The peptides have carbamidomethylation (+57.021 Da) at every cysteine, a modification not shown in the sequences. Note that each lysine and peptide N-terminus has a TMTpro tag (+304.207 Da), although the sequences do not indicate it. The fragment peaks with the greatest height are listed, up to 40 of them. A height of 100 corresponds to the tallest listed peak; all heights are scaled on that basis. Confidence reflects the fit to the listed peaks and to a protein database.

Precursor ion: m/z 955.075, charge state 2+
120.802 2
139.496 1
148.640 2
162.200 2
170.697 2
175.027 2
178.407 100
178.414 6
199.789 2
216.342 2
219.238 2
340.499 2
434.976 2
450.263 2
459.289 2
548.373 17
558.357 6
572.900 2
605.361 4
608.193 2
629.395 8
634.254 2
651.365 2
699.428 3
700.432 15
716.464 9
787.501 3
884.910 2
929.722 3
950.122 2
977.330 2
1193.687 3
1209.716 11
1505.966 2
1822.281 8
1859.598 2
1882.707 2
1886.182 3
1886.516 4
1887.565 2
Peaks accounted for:
* 548.373 = y_2 +PK
* 716.464 = y_4 +PA
* 787.501 = y_5 +A
* 1209.716 = y_9
* 605.361 = y_9++
* 459.289 = b_2 +PG
* 558.357 = b_3 +V
* 629.395 = b_4 +A
* 700.432 = b_5 +A
* 1193.687 = b_10
First choice: PGVAAPPEVAPAPK
Estimated confidence: 0.99
Modified residues: only the fixed ones
Calculated monoisotopic mass: 1908.1330 Da
Intensity explained: 32%
Cleavages seen: 7 of 13
From protein: Protein PRRC2C (PRRC2C, Q9Y520)
Location: 106-119
Organism: Homo sapiens
Order taken from the database: P1-G2, P6-V9, P11-A12, P13-K14

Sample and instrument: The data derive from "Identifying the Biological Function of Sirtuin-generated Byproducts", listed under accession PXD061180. Material from Homo sapiens was analysed. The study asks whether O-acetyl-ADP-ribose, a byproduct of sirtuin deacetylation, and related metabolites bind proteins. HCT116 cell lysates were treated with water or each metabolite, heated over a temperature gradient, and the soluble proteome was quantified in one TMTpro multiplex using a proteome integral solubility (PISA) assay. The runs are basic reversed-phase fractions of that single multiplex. Sample conditions: strain: HCT116; material: cell lysate; extract: soluble fraction after 48-58 °C heat gradient; multiplexed treatments: water control, O-acetyl-ADP-ribose, ADP-ribose, nicotinamide, NAD, AMP (1 mM each). Enzyme used for proteolysis: trypsin. MS/MS on Orbitrap Fusion Lumos, fragmentation by HCD.